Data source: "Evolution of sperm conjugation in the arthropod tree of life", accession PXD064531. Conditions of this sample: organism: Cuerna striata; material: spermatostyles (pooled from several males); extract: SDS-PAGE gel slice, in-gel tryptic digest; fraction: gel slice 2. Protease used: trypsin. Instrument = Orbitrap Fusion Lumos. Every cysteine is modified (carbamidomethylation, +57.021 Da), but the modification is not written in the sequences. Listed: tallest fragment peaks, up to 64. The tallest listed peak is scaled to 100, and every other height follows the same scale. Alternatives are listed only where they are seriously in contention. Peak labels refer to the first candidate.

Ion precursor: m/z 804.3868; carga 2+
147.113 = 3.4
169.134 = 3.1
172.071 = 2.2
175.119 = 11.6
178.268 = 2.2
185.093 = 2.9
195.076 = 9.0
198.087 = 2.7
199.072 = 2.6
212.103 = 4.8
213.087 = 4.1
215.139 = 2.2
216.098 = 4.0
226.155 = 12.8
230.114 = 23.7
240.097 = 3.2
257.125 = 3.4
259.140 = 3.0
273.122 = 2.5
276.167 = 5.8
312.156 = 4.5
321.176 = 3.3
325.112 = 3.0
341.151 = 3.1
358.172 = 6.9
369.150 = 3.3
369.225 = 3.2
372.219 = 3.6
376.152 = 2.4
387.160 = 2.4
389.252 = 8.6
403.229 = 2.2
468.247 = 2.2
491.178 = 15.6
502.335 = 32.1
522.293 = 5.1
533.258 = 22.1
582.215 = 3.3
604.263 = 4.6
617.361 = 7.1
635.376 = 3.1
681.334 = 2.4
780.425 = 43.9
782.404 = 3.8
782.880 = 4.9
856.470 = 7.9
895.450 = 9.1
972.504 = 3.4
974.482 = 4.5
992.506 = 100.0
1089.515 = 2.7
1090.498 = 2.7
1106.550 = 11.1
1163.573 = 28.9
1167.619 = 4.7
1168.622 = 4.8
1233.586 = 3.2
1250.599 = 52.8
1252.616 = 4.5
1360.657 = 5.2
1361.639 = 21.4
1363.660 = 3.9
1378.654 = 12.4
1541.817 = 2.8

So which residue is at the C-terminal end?
R (arginine).

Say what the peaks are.
mz,ion
175.12,y1
276.17,y2
389.25,y3
502.34,y4
617.36,y5
780.43,y6
895.45,y7
992.51,y8
1106.55,y9
1163.57,y10
1250.60,y11
1378.65,y12
230.11,b2
358.17,b3
259.14,y2-17
1089.52,y9-17
1233.59,y11-17
1360.66,y12-18
1361.64,y12-17
212.10,b2-18
213.09,b2-17
172.07,internal-GN
198.09,internal-QS-18
215.14,internal-LT
216.10,internal-QS
257.13,internal-QQ
273.12,internal-QSG
376.15,internal-PDY
387.16,internal-QSGN
491.18,internal-PDYD
604.26,internal-PDYDI

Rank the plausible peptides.
#1 TQQSGNPDYDILTR 0.99